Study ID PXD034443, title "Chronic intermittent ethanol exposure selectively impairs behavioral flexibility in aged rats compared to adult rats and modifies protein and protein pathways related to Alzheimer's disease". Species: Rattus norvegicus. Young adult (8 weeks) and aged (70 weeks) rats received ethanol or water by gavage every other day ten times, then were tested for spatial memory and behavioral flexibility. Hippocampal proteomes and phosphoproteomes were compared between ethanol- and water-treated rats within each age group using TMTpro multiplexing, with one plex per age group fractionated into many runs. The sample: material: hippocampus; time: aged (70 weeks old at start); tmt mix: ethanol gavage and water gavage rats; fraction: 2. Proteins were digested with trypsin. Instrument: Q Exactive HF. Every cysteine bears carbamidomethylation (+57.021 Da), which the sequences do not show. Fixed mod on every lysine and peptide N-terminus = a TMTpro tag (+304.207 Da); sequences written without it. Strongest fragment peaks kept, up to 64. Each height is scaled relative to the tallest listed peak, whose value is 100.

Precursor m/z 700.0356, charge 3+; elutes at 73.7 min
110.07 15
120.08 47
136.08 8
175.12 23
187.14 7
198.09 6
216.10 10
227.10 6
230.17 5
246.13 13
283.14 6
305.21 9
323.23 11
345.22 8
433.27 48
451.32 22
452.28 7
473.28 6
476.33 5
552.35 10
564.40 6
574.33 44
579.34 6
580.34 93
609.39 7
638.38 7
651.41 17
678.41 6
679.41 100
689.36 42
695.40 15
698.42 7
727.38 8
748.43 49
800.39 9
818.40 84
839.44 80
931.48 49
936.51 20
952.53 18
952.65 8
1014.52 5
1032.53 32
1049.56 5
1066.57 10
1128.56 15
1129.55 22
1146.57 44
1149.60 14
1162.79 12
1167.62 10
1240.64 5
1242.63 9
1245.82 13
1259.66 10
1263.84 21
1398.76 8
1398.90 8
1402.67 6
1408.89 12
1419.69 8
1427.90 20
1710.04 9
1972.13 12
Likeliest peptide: QFVCINTLEDTQAVR
Estimated confidence: 99%
Mods: only the fixed ones
Elemental formula: C84[13C]7H149N23[15N]2O29S
Bonds covered: 13 of 14
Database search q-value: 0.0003
From protein: WD repeat domain 47 (Wdr47, G3V9M3)
Position in protein: 605-619
Observed mass: 2097.085 Da
Fragment assignments:
679.41,b3
580.34,b2
818.40,y7
839.44,b4
931.48,y8
433.27,b1
120.08,F immonium
1146.57,y10
574.33,y5
689.36,y6
1032.53,y9
175.12,y1
1129.55,y10-NH3
952.53,b5
651.41,a3
1128.56,y10-H2O
1149.60,b7-H2O
552.35,a2
1259.66,y11
216.10,internal-NT
1066.57,b6
1167.62,b7
305.21,intact tag
800.39,y7-H2O
1242.63,y11-NH3
1419.69,y12
345.22,y3
473.28,y4
1402.67,y12-NH3
198.09,internal-NT-H2O
1014.52,y9-H2O